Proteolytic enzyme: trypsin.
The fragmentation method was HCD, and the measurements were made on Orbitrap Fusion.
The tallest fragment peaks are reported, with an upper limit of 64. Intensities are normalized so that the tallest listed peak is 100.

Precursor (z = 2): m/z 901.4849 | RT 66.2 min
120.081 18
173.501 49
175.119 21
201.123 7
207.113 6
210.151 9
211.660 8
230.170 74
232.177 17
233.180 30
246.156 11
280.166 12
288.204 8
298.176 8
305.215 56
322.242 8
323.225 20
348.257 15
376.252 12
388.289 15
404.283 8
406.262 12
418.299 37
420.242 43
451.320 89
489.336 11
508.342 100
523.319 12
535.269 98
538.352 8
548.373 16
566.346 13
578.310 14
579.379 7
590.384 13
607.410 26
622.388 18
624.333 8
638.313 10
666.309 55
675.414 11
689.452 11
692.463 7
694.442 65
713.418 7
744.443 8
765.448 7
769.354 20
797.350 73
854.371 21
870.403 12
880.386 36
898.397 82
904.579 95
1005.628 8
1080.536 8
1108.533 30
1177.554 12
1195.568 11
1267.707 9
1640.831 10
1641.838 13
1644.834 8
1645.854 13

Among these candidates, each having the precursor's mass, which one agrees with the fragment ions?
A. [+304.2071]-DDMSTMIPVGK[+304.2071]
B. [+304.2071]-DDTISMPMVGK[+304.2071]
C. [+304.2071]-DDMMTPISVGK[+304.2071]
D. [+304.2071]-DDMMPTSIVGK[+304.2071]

Selected: C, [+304.2071]-DDMMTPISVGK[+304.2071]. The counts of b and y ions that match are 8 for A, 7 for B, 14 for C and 10 for D.

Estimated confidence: 99%
Explained peaks:
* 201.123 = internal IS
* 280.166 = internal PIS-H2O
* 298.176 = internal PIS
* 305.215 = cleaved tag
* 420.242 = b1
* 451.320 = y1
* 508.342 = y2
* 535.269 = b2
* 590.384 = y3-NH3
* 607.410 = y3
* 638.313 = a3
* 666.309 = b3
* 694.442 = y4
* 769.354 = a4
* 797.350 = b4
* 870.403 = a5
* 880.386 = b5-H2O
* 898.397 = b5
* 904.579 = y6
* 1005.628 = y7
* 1080.536 = a7
* 1108.533 = b7
* 1177.554 = b8-H2O
* 1195.568 = b8
* 1267.707 = y9